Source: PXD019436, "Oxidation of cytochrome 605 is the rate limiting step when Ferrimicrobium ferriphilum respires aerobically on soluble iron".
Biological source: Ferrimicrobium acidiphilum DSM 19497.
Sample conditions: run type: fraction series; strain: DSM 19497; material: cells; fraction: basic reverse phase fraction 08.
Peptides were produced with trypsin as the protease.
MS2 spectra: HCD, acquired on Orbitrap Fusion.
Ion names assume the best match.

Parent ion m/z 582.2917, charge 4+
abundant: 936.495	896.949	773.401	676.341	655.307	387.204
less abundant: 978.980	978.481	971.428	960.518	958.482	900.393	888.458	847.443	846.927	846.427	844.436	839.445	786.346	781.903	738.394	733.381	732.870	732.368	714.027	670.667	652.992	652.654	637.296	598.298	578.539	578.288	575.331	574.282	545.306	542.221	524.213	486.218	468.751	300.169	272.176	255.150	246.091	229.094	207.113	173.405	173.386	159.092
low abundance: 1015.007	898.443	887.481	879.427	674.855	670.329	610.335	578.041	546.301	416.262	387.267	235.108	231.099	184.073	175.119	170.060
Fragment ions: y1+ (175.119), y3+ (387.267), y10++ (610.335), y11++ (674.855), y12++ (732.368), y13++ (781.903), y14++ (846.427), y15++ (896.949), y15+++ (598.298), y16++ (978.481), y16+++ (652.654), y17+++ (676.341), y18+++ (714.027), b2+ (300.169), y6-NH3+ (773.401), y6-NH3++ (387.204), a2+ (272.176), p-NH3++++ (578.041), imm W (159.092), y16+++ M+1 (652.992), y12++ M+1 (732.870), y14++ M+1 (846.927), y16++ M+1 (978.980)
Leading candidate: WLAYTEVDESKVDQ[Deamidated]HHIVR
Match probability: 90%
Modifications: deamidation on Q14; Elemental formula: C104H156N28O33; Intensity explained: 47%; Bonds covered: 11 of 18; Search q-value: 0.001; Residues whose order the peaks leave open: S10-H16, I17-V18